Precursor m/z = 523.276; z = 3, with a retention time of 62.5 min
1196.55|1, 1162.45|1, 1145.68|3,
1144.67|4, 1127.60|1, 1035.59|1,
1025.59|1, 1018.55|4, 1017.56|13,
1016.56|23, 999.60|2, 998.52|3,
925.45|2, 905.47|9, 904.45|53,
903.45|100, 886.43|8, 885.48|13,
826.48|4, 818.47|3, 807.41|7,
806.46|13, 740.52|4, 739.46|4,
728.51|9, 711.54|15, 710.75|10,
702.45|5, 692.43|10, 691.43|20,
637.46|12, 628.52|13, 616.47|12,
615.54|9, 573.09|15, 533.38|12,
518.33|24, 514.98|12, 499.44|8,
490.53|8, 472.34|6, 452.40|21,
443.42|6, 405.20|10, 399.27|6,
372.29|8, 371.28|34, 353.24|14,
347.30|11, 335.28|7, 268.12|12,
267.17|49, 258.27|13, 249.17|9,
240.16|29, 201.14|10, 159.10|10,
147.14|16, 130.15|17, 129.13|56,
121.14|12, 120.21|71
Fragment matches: imm(F) (120.21) | y1-H2O (129.13) | y1 (147.14) | imm(W) (159.10) | a2 (267.17) | y3 (347.30) | y8-H2O 2+ (443.42) | y8 2+ (452.40) | b9 2+ (518.33) | y4 (533.38) | y10 2+ (573.09) | y5-H2O (616.47) | y11-H2O 2+ (628.52) | y11 2+ (637.46) | y6 (691.43) | y6 isotope (692.43) | b12 2+ (711.54) | y7 (806.46) | y7 isotope (807.41) | y8-H2O (885.48) | y8 (903.45) | y8 isotope (904.45) | y9-H2O (998.52) | y9-H2O isotope (999.60) | y9 (1016.56) | b9 (1035.59) | y10 (1144.67) | y10 isotope (1145.68)
Sequences that fit:
1. FFEKLPDGTWSLK (confidence 0.99)
Chemical formula: C76H110N16O20 | Backbone bonds with an ion: 9 of 12 | Species: Mus musculus | Observed mass: 1566.806 Da | Order taken from the database: G8-T9, S11-L12

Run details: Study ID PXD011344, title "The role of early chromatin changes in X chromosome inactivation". Sample: Mus musculus. Sample details: strain: TX1072 female embryonic stem cell line or derived clone; material: embryonic stem cell nuclear extract; extract: anti-FLAG immunoprecipitation, on-bead digest. The digestion used trypsin. Instrument used: Orbitrap Fusion. Fragmentation used: HCD. Expect fragment mass errors of up to 0.5 m/z.